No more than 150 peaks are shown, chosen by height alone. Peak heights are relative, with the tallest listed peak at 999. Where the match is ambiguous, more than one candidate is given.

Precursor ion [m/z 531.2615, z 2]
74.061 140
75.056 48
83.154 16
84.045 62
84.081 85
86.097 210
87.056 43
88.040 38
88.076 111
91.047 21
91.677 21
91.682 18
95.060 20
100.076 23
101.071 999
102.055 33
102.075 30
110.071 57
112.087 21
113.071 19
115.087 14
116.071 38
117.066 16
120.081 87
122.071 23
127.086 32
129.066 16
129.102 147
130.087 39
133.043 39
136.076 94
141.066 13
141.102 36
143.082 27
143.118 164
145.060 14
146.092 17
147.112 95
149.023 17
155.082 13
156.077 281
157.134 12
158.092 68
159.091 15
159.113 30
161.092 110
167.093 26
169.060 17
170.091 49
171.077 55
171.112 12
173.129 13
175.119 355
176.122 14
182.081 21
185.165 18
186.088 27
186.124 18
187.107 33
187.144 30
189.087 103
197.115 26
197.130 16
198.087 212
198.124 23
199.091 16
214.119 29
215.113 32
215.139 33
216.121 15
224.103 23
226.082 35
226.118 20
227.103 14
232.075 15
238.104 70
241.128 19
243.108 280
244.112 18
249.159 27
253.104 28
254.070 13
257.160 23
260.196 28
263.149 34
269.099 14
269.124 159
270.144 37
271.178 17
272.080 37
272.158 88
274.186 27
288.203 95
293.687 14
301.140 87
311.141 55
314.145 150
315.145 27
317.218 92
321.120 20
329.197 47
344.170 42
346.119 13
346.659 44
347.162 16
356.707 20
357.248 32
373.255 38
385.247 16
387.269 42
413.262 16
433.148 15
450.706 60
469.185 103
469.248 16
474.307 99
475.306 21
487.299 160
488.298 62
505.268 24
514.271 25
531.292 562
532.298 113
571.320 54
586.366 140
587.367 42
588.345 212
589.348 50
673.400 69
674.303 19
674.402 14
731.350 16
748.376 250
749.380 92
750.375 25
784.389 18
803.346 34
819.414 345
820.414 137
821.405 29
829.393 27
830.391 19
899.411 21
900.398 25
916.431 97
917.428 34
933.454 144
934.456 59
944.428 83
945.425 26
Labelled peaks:
175.119,y(1) +R
288.203,y(2) +I
387.269,y(3) +V
474.307,y(4) +S
588.345,y(5) +N
748.376,y(6) +C[Carbamidomethyl]
819.414,y(7) +A
933.454,y(8) +N
129.066,b(1) +[Carbamidomethyl]-A
243.108,b(2) +N
314.145,b(3) +A
158.092,y(1)-NH3
271.178,y(2)-NH3
571.320,y(5)-NH3
731.350,y(6)-NH3
916.431,y(8)-NH3
226.082,b(2)-NH3
101.071,a(1)
215.113,a(2)
159.113,int. SV-CO
186.088,int. NA
187.107,int. SV
232.075,int. AC[Carbamidomethyl]
346.119,int. NAC[Carbamidomethyl]
433.148,int. AC[Carbamidomethyl]NS
86.097,imm L/I
87.056,imm N
112.087,imm R-NH3
133.043,imm C(cam)
102.075,a(1) isotope
176.122,y(1) isotope
244.112,b(2) isotope
475.306,y(4) isotope
589.348,y(5) isotope
749.380,y(6) isotope
820.414,y(7) isotope
917.428,y(8)-NH3 isotope
934.456,y(8) isotope
Suggested sequence: [Carbamidomethyl]-ANAC[Carbamidomethyl]NSVIR
Reliability: 85%
Runners-up: anything else - 15%
Modifications: carbamidomethylation on the N-terminus and carbamidomethylation on C4
Calculated monoisotopic mass: 1060.5084 Da
Error: +0.1 ppm
Share of listed intensity explained: 43%
Bonds covered: 8 of 8

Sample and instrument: Conditions of this sample: genotype: wild type; material: liver. Digestion: trypsin. Fragmented using HCD.